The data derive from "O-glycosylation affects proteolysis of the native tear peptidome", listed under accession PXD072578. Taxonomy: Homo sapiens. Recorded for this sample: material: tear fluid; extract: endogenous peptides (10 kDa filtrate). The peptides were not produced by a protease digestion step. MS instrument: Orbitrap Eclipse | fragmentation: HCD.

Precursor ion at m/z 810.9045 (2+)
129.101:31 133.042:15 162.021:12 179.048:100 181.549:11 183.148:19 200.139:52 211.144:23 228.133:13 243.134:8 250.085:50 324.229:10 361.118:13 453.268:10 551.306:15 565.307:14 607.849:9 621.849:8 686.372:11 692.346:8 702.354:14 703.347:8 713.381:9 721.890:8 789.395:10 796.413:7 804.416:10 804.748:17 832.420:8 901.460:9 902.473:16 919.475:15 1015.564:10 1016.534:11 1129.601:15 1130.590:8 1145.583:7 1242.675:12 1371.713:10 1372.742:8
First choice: NLKKC[Carbamidomethyl]STSPLLEAC[Carbamidomethyl] 99%
Bond coverage: 8 of 13; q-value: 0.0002; Protein's organism: Homo sapiens; Precursor neutral mass: 1619.794 Da; Residues the ladder does not order: N1-L2, K3-T7
Peaks accounted for: 179.048 y(1) | 200.139 a(2) | 250.085 y(2) | 211.144 int. PL | 183.148 int. PL-CO | 919.475 b(8) | 1129.601 b(10) | 133.042 imm C(cam) | 565.307 b(10)^2+ | 702.354 y(6) | 228.133 b(2) | 361.118 y(3)-H2O | 1242.675 b(11) | 686.372 b(12)^2+ | 1016.534 b(9) | 324.229 int. PLL | 453.268 int. PLLE | 1371.713 b(12) | 789.395 y(7) | 713.381 b(6)-H2O | 901.460 b(8)-H2O | 243.134 int. LE | 621.849 b(11)^2+ | 721.890 b(13)^2+ | 832.420 b(7)